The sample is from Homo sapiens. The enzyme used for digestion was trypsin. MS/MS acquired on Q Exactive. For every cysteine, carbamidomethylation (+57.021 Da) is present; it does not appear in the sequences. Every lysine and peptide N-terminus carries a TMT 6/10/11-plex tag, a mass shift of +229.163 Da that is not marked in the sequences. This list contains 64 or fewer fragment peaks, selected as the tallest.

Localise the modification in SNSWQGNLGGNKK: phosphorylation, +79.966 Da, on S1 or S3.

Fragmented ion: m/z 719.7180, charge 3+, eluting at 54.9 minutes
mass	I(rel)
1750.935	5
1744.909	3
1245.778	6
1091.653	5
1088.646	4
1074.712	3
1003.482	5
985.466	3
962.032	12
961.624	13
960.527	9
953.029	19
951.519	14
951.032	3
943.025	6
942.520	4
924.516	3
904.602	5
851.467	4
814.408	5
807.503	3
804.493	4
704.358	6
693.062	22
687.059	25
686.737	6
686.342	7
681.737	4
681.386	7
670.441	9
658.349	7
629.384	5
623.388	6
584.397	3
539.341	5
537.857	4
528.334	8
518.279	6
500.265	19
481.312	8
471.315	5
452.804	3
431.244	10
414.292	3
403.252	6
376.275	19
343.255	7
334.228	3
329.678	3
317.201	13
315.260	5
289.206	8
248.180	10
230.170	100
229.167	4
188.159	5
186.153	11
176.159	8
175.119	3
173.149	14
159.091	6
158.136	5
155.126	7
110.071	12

The ion evidence from b1 at 317.201 and b2 at 431.244 matches a modified S3 and not a modification on S1. The site turns out to be S3: SNS[Phospho]WQGNLGGNKK.

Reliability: 0.99
Assignments:
cleaved tag 230.17
precursor-H3PO4 3+ 687.06
b3-H3PO4 500.27
y1 376.28
b1 317.20
y5 961.62
b2 431.24
a1 289.21
y5 2+ 481.31
b4-H3PO4 686.34
a2 403.25
immonium W 159.09
y8 2+ 623.39
y8 1245.78
y4 904.60
b5-H3PO4 814.41
y6 2+ 537.86
y4 2+ 452.80
b7-H3PO4 985.47
y6 1074.71